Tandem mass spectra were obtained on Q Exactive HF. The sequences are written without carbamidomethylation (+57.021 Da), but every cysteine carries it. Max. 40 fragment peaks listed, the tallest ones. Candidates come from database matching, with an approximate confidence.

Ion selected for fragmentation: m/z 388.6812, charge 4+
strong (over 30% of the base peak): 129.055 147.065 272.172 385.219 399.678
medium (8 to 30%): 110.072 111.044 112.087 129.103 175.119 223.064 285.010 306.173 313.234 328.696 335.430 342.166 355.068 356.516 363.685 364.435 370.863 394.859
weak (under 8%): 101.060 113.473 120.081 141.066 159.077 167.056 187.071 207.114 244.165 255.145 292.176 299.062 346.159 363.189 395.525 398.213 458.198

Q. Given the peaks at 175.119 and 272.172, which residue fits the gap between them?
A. Measured gap 97.053 versus residue mass 97.053: a match to proline (P).

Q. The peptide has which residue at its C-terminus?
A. R (arginine).

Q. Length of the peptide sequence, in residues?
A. Number of residues: 12.

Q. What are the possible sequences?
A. DARDS[Phospho]RDIRDPR
How sure: 0.99
Runners-up: none in contention

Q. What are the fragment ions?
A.
R-NH3 immonium: 112.087
a2: 159.077
y1: 175.119
b2: 187.071
y2-NH3: 255.145
y2: 272.172
y5^2+: 328.696
b6-H3PO4^2+: 342.166
internal RDI: 385.219
b7-H3PO4^2+: 399.678
b4: 458.198

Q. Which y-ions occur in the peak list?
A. y1, y2 and y5.